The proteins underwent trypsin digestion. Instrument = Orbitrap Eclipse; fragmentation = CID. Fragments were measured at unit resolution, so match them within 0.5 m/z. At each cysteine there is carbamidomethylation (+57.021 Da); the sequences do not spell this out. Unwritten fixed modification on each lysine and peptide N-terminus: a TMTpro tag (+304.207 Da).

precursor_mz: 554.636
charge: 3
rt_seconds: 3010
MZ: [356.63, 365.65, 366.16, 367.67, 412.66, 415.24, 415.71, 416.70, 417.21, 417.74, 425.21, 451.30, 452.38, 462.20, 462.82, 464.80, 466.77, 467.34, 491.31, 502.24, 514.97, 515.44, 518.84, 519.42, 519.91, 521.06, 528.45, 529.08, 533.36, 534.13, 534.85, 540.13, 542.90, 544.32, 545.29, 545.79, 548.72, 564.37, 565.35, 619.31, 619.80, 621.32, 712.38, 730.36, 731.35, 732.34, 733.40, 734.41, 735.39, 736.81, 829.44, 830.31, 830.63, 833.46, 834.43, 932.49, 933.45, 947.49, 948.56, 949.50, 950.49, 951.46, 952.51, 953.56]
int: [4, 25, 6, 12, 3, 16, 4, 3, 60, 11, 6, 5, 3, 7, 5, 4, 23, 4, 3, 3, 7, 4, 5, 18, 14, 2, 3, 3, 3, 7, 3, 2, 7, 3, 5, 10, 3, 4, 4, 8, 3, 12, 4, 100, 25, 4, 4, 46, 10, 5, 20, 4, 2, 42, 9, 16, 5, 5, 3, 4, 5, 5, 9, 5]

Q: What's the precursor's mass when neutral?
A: Mass (neutral) 1660.886 Da, computed as (m/z − 1.00728) × 3.

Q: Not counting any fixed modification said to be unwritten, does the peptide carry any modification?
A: No, none to report.

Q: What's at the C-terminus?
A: Residue: threonine (T).

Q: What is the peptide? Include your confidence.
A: DSGGLVVPAHPHAT
Assignment confidence: 0.99

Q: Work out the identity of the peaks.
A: 730.36 [y7]; 417.21 [b6++]; 734.41 [b5]; 833.46 [b6]; 731.35 [y7 iso1]; 365.65 [y7++]; 466.77 [b7++]; 829.44 [y8]; 415.24 [y8++ or y13+++]; 932.49 [b7]; 621.32 [b4]; 735.39 [b5 iso1]; 834.43 [b6 iso1]; 619.31 [b10++]; 425.21 [y4]; 933.45 [b7 iso1]; 464.80 [y9++]; 564.37 [b3]; 830.31 [y8 iso1]

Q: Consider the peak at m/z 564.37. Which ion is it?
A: m/z 564.37 is assigned as b3, that is, the first 3 residues (DSG), charge 1+.